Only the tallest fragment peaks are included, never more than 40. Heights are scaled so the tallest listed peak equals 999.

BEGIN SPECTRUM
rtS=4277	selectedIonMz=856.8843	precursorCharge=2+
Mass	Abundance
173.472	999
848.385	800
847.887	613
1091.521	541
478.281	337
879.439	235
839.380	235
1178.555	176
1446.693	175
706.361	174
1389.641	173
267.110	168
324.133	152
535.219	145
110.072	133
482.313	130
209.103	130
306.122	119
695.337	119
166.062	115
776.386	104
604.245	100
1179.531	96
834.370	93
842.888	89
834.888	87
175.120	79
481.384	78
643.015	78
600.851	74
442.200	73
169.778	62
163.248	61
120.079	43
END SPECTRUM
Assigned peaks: 175.120 y1 +R, 478.281 y4 +GFV, 879.439 y8, 1091.521 y10 +PD, 1178.555 y11 +S, 1389.641 y13 +PN, 695.337 y13^2, 166.062 b1 +(fo)-H, 267.110 b2 +T, 324.133 b3 +G, 306.122 b3-H2O, 604.245 b6-H2O, 847.887 prec-H2O^2, 848.385 prec-NH3^2, 110.072 H immonium, 120.079 F immonium
Call: (fo)-HTGPNSPDTANDGFVR (confidence 0.85) / another sequence or form (confidence 0.15)
Chemical formula: C71H105N23O27
Calculated monoisotopic mass: 1711.7550 Da
Share of listed intensity explained: 58%
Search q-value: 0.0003
Neutral mass: 1711.754 Da
Residues whose order the peaks leave open: P4-N5, P7-D8, T9-D12, G13-V15

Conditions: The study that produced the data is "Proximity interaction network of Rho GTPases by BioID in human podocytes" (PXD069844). This sample is of Homo sapiens origin. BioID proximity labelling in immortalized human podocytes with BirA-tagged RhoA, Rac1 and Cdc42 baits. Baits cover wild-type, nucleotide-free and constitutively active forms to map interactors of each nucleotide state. The proteins underwent trypsin digestion. Which instrument? Orbitrap Fusion.